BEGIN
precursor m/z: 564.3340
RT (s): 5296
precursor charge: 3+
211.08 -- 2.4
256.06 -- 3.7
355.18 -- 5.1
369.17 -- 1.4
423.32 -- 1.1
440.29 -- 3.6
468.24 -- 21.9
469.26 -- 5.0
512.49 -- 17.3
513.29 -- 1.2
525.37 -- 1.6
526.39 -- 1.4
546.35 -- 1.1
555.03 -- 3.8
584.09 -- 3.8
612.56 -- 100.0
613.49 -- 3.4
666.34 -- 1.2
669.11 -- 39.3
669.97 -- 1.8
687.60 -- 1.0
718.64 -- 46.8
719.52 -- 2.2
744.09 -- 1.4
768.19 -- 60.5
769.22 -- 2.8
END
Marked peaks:
- 612.56: y_12++
- 768.19: y_15++
- 718.64: y_14++
- 669.11: y_13++
- 468.24: b_5
- 512.49: y_15+++
- 355.18: b_4
- 469.26: b_5 M+1
- 256.06: b_3
Best match: GVVVLGDATLGAIHIQK (fairly high, 90%)
PTMs: none
Calculated mass: 1689.9778 Da
Precursor error: +1.4 ppm
Bond coverage: 4 of 16
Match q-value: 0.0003
Order taken from the database: G1-V2, G6-K17

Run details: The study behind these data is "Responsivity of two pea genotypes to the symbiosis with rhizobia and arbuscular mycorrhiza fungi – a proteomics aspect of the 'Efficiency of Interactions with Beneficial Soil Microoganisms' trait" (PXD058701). The sample comes from Lathyrus oleraceus. Recorded for this sample: strain: k-3358 (low responsive); material: root; treatment: non-inoculated control; time: 4 weeks growth; medium: non-sterile soil. For digestion, trypsin was used. Acquisition details: instrument LTQ Orbitrap, fragmentation CID. Low-resolution MS/MS; allow 0.5 m/z on fragment masses.